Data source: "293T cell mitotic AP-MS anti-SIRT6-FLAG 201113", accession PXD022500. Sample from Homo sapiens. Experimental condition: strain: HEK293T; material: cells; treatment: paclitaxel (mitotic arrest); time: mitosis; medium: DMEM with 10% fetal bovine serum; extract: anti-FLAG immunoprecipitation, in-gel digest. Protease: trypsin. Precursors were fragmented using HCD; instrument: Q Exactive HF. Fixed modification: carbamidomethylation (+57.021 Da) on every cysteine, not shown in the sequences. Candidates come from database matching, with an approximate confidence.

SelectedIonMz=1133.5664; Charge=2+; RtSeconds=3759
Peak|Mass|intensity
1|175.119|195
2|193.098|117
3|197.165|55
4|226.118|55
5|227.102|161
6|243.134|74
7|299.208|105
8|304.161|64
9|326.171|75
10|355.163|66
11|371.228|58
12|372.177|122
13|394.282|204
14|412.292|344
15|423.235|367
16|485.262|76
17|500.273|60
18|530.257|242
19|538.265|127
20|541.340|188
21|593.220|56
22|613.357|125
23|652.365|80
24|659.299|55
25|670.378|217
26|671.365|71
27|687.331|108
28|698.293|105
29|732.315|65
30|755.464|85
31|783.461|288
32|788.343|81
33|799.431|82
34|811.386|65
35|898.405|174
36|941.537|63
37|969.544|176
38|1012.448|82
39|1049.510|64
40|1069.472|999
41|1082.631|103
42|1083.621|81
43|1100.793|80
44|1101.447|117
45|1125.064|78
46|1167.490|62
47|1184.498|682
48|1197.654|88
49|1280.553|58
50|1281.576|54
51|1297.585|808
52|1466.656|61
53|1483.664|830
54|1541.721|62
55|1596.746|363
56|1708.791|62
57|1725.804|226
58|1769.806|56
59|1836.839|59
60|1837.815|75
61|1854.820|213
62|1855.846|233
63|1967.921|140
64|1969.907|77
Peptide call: GLKLEELWLDGNSLCDTFR, very high, 99%
Modifications: only the fixed ones; Matched intensity: 75%; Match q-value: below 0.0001; Protein: Nuclear RNA export factor 1 (NXF1, Q9UBU9); Location: 314-332; Species: Homo sapiens; Measured neutral mass: 2265.118 Da
Interpreted peaks: 175.119 y1, 243.134 internal LE, 299.208 b3, 371.228 internal KLE, 372.177 internal LEE, 394.282 b4-H2O, 412.292 b4, 423.235 y3, 485.262 internal LEEL, 500.273 internal KLEE, 538.265 y4, 541.340 b5, 652.365 b6-H2O, 670.378 b6, 698.293 y5, 755.464 a7, 783.461 b7, 811.386 y6, 898.405 y7, 969.544 b8, 1012.448 y8, 1069.472 y9, 1082.631 b9, 1184.498 y10, 1197.654 b10, 1280.553 y11-NH3, 1297.585 y11, 1483.664 y12, 1596.746 y13, 1725.804 y14, 1836.839 y15-H2O, 1837.815 y15-NH3, 1854.820 y15, 1967.921 y16